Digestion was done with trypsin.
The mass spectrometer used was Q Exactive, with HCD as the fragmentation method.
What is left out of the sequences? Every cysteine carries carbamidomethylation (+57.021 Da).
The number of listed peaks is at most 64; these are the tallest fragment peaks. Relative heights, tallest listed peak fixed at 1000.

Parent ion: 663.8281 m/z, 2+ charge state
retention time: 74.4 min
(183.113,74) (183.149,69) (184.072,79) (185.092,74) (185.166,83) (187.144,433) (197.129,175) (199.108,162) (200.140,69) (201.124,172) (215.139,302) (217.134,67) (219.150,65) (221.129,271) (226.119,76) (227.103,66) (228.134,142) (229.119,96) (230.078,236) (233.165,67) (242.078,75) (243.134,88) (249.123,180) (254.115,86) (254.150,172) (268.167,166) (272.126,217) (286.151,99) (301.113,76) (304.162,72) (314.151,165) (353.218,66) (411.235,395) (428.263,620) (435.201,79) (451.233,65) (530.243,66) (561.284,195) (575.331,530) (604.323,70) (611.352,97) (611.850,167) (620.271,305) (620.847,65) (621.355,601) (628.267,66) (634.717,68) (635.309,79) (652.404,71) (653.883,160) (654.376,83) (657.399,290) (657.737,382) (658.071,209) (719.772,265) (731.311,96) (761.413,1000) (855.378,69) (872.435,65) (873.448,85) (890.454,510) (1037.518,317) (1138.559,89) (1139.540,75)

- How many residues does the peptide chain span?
  It has 11 residues.

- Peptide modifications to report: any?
  Negative.

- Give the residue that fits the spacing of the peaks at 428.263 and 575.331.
  A residue mass of 147.068, that of phenylalanine (F), matches the observed gap of 147.068.

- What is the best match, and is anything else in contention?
  TSTFEWFPGVR [0.99]

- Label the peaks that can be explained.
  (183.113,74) [?] (183.149,69) [?] (184.072,79) [?] (185.092,74) [?] (185.166,83) [?] (187.144,433) [?] (197.129,175) [?] (199.108,162) [?] (200.140,69) [?] (201.124,172) [?] (215.139,302) [?] (217.134,67) [?] (219.150,65) [?] (221.129,271) [?] (226.119,76) [?] (227.103,66) [?] (228.134,142) [?] (229.119,96) [?] (230.078,236) [?] (233.165,67) [?] (242.078,75) [?] (243.134,88) [?] (249.123,180) [?] (254.115,86) [?] (254.150,172) [PGV internal] (268.167,166) [?] (272.126,217) [b3-H2O] (286.151,99) [?] (301.113,76) [?] (304.162,72) [?] (314.151,165) [?] (353.218,66) [?] (411.235,395) [y4-NH3] (428.263,620) [y4] (435.201,79) [?] (451.233,65) [?] (530.243,66) [?] (561.284,195) [?] (575.331,530) [y5] (604.323,70) [?] (611.352,97) [?] (611.850,167) [?] (620.271,305) [?] (620.847,65) [?] (621.355,601) [?] (628.267,66) [?] (634.717,68) [?] (635.309,79) [?] (652.404,71) [?] (653.883,160) [?] (654.376,83) [?] (657.399,290) [?] (657.737,382) [?] (658.071,209) [?] (719.772,265) [?] (731.311,96) [?] (761.413,1000) [y6] (855.378,69) [?] (872.435,65) [y7-H2O] (873.448,85) [?] (890.454,510) [y7] (1037.518,317) [y8] (1138.559,89) [?] (1139.540,75) [?]